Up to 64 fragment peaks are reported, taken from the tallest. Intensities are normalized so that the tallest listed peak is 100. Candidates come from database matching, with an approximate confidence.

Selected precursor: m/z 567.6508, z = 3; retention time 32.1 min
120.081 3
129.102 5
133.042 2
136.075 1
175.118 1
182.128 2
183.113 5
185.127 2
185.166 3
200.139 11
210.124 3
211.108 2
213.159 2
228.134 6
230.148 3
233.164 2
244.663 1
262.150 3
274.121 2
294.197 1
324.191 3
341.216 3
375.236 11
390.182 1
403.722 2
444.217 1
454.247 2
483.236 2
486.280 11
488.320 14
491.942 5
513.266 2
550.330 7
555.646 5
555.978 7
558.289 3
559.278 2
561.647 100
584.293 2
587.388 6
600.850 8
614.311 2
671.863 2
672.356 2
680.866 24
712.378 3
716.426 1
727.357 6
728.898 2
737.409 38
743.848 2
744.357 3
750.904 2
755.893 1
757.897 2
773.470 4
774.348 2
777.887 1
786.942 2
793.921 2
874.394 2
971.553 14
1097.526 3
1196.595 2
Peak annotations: 175.118 y1, 262.150 y2, 375.236 y3, 488.320 y4, 244.663 y4++, 587.388 y5, 294.197 y5++, 716.426 y6, 971.553 y9, 486.280 y9++, 550.330 y10++, 600.850 y11++, 680.866 y12++, 454.247 y12+++, 737.409 y13++, 491.942 y13+++, 786.942 y14++, 228.134 b2, 341.216 b3, 671.863 y12-H2O++, 672.356 y12-NH3++, 728.898 y13-NH3++, 210.124 b2-H2O, 211.108 b2-NH3, 324.191 b3-NH3, 483.236 b4-H2O, 712.378 b6-H2O, 1097.526 b10-NH3, 1196.595 b11-NH3, 200.139 a2, 561.647 prec-H2O+++, 185.166 internal VL-CO, 213.159 internal VL, 230.148 internal TK, 274.121 internal LC[+57.0215], 390.182 internal C[+57.0215]TK, 133.042 immonium C(cam)
Suggested sequence: QVLC[+57.0215]TKPTGEVLLSR (near certain)
Chemical formula: C73H129N21O23S | Calculated monoisotopic mass: 1699.9291 Da | Precursor mass error: +0.9 ppm | Share of listed intensity explained: 81% | Precursor neutral mass: 1699.931 Da | Residues whose order the peaks leave open: P7-G9

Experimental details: The sample: run type: standard. MS2 fragmentation method: HCD. These are synthetic peptides, not a digest.